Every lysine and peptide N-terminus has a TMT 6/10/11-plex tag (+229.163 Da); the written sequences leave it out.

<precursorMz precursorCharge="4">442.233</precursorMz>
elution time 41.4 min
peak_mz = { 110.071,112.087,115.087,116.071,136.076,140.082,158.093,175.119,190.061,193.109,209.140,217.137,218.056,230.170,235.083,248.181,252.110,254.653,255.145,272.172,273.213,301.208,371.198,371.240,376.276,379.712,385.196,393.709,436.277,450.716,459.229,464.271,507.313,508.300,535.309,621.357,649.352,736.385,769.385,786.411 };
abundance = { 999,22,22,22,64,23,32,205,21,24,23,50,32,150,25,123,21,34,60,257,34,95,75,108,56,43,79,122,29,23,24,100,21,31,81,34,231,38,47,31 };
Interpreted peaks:
175.119 y1 +R
272.172 y2 +P
371.240 y3 +V
508.300 y4 +H
254.653 y4^2+
736.385 y6 +NN
301.208 b1 +A
464.271 b2 +Y
535.309 b3 +A
649.352 b4 +N
786.411 b5 +H
393.709 b5^2+
459.229 b6^2+ +M
158.093 y1-17
255.145 y2-17
769.385 b5-17
385.196 b5-17^2+
450.716 b6-17^2+
273.213 a1
436.277 a2
507.313 a3
621.357 a4
252.110 internal-NH
110.071 imm H
112.087 imm R-17
136.076 imm Y
230.170 whole tag
Best candidate: AYANHMINNHVPR 99%
Formula: C74[13C]4H121N24[15N]O20S
Calculated monoisotopic mass: 1764.9045 Da
Protein's organism: Homo sapiens

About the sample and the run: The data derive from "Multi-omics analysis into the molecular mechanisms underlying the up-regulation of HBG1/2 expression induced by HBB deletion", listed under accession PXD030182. Source organism: Homo sapiens. Conditions of this sample: strain: HUDEP2; material: cells; mixed conditions: wild type and HBB knockout. Protease used: trypsin. MS2 spectra: HCD, acquired on LTQ Orbitrap.